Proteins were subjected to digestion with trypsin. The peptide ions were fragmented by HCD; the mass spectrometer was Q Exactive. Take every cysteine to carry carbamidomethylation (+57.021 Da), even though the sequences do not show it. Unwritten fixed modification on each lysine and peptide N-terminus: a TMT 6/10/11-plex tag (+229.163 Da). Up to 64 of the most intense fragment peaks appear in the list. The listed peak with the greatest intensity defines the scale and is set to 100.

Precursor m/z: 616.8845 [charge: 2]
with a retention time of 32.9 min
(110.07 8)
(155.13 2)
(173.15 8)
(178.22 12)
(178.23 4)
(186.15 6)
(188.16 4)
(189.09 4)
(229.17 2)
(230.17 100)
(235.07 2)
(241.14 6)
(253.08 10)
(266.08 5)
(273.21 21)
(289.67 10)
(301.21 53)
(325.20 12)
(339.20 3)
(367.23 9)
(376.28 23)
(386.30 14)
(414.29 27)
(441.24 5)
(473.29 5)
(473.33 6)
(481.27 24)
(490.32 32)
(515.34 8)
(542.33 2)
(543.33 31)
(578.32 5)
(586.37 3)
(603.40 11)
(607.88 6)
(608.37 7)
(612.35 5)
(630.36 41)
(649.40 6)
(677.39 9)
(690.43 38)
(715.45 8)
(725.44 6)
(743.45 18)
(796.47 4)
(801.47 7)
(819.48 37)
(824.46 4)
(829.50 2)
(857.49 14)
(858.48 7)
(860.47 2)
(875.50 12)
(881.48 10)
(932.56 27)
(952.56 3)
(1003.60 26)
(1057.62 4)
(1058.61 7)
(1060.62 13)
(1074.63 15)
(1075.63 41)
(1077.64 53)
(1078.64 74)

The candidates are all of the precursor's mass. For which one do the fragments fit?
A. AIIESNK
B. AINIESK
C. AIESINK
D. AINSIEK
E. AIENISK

Candidate C. Matched b and y ions stand at 8 for A, 6 for B, 12 for C, 6 for D and 8 for E.

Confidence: 90%
Also possible: ALESLNK, probability 10%
Ions assigned (top candidate): 230.17 -> tag ion, 273.21 -> a_1, 301.21 -> b_1, 376.28 -> y_1, 386.30 -> a_2, 414.29 -> b_2, 473.29 -> y_2-NH3, 490.32 -> y_2, 515.34 -> a_3, 543.33 -> b_3, 586.37 -> y_3-NH3, 603.40 -> y_3, 607.88 -> precursor-H2O(2+), 608.37 -> precursor-NH3(2+), 612.35 -> b_4-H2O, 630.36 -> b_4, 690.43 -> y_4, 715.45 -> a_5, 725.44 -> b_5-H2O, 743.45 -> b_5, 801.47 -> y_5-H2O, 819.48 -> y_5, 829.50 -> a_6, 857.49 -> b_6, 932.56 -> y_6
Probably mixed in: HNPVFGVM[Oxidation]S [z=2] - 253.08 -> y_2, 481.27 -> b_2, 578.32 -> b_3, 677.39 -> b_4, 824.46 -> b_5, 881.48 -> b_6